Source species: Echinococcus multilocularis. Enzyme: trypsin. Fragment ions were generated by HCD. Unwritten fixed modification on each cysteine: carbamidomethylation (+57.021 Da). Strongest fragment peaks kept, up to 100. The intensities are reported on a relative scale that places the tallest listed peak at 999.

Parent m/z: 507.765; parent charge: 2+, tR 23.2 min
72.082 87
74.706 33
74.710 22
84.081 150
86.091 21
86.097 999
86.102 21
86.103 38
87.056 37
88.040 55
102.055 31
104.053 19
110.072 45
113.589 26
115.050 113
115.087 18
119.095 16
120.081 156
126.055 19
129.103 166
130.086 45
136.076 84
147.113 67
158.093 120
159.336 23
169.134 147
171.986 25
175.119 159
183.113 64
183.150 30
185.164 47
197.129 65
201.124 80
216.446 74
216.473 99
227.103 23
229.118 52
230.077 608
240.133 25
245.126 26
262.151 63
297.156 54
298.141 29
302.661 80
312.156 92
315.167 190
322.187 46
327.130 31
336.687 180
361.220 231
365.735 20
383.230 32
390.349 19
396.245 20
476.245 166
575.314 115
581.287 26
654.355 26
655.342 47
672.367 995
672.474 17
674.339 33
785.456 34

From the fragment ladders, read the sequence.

Precursor m/z = 507.765, charge = 2+, neutral mass = 1013.515 Da.

The y ladder begins at 19.018 (water plus a proton) and is read from the C-terminus:
y1 175.119: +156.101 = R
y2 262.151: +87.032 = S
y3 361.220: +99.069 = V
y4 476.245: +115.025 = D
y5 575.314: +99.069 = V
y6 672.367: +97.053 = P
y7 785.456: +113.089 = L/I
Final y -> MH+: 229.07 = a gap (could be D + N, in either order)

b series, N-terminal residue first, counted from a proton (1.007):
b? 115.050: +114.043 = perhaps N, or G + G
b? 230.077: +115.027 = D

From these steps alone: [gap 114.043]DLPVDVSR. Read L as L or I.

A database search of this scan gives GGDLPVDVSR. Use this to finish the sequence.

Gap 114.043 -> GG (114.043)
Peptide mass: 1013.514 Da (calculated).

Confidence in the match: 99%
What each peak is:
72.082  imm(V)
86.097  imm(L/I)
87.056  a2
88.040  imm(D)
115.050  b2
158.093  y1-NH3
169.134  int(PV-CO)
175.119  y1
197.129  int(PV)
201.124  int(DL-CO)
229.118  int(DL)
230.077  b3
245.126  y2-NH3
262.151  y2
312.156  int(PVD)
336.687  y6^2
361.220  y3
476.245  y4
575.314  y5
654.355  y6-H2O
655.342  y6-NH3
672.367  y6
785.456  y7